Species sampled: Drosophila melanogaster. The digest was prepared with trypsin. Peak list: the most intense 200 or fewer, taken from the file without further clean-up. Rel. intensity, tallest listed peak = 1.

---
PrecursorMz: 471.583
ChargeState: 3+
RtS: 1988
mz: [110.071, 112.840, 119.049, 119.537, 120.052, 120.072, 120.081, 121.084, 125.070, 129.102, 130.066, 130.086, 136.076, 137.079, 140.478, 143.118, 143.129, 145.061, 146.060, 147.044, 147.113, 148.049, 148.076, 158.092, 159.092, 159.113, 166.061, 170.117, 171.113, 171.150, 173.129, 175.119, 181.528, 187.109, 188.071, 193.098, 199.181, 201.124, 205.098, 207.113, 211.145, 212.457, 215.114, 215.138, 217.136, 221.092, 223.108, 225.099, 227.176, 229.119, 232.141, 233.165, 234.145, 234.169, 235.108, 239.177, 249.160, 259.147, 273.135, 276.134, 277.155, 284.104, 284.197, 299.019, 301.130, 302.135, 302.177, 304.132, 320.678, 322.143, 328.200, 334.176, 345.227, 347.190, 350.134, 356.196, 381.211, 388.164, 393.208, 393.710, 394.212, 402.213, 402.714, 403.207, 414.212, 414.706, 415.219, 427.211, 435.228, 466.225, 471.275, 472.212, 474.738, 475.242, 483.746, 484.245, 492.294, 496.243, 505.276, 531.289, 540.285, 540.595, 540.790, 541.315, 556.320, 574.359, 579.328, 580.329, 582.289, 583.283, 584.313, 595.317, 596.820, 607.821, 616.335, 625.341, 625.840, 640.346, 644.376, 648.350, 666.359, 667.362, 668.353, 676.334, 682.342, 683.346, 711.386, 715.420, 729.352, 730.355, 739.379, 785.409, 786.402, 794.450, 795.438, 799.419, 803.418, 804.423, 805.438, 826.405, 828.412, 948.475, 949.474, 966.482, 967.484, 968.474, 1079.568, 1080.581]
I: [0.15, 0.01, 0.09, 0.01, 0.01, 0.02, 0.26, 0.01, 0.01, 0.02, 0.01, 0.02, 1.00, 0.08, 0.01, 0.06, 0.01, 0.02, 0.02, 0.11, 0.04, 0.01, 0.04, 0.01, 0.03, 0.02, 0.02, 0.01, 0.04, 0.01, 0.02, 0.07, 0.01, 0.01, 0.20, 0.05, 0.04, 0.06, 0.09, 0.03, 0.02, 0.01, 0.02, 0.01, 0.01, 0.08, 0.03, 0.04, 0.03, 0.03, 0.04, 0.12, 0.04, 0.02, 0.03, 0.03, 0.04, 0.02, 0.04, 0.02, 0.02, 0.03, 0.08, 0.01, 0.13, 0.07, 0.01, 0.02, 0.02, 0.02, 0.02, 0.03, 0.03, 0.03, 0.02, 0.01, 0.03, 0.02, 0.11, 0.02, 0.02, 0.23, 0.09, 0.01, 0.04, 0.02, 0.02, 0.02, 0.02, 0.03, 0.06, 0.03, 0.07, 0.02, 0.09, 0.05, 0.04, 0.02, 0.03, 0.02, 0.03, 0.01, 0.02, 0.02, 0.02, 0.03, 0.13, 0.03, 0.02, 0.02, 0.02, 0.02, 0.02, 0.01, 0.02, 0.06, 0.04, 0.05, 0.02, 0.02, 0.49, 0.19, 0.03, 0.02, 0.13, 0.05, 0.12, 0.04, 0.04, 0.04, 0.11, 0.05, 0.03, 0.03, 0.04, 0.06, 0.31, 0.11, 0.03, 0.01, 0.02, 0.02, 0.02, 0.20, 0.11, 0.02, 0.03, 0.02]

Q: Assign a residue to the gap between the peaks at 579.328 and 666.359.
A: The spacing of 87.031 matches serine (S), whose residue mass is 87.032.

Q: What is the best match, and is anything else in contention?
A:
- YGLIYHSSFIGR, near certain, 99%

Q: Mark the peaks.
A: 110.071 -> imm. H, 120.081 -> imm. F, 121.084 -> imm. F iso1, 136.076 -> imm. Y, 137.079 -> imm. Y iso1, 143.118 -> int. GL-CO, 158.092 -> y1-NH3, 171.113 -> int. GL, 175.119 -> y1, 193.098 -> a2, 199.181 -> int. LI-CO, 207.113 -> int. SF-CO, 215.114 -> y2-NH3, 221.092 -> b2, 225.099 -> int. HS, 227.176 -> int. LI, 232.141 -> y2, 235.108 -> int. SF, 249.160 -> int. IY-CO, 273.135 -> int. YH-CO, 277.155 -> int. IY, 284.197 -> int. GLI, 301.130 -> int. YH, 304.132 -> int. SSF-H2O, 322.143 -> int. SSF, 328.200 -> y3-NH3, 334.176 -> b3, 345.227 -> y3, 388.164 -> int. YHS, 393.208 -> y7-H2O 2+, 393.710 -> y7-H2O 2+ iso1, 394.212 -> y7-H2O 2+ iso2, 402.213 -> y7 2+, 402.714 -> y7 2+ iso1, 414.212 -> int. IYH, 415.219 -> int. IYH iso1, 435.228 -> int. SSFI, 474.738 -> y8-H2O 2+, 475.242 -> y8-H2O 2+ iso1, 483.746 -> y8 2+, 484.245 -> y8 2+ iso1, 492.294 -> y4, 540.285 -> y9 2+, 540.790 -> y9 2+ iso1, 579.328 -> y5, 580.329 -> y5 iso1, 616.335 -> y11-H2O 2+, 625.341 -> y11 2+, 625.840 -> y11 2+ iso1, 648.350 -> y6-H2O, 666.359 -> y6, 667.362 -> y6 iso1, 785.409 -> y7-H2O, 803.418 -> y7, 804.423 -> y7 iso1, 948.475 -> y8-H2O, 949.474 -> y8-H2O iso1, 966.482 -> y8, 967.484 -> y8 iso1, 1079.568 -> y9

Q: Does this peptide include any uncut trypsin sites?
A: Zero.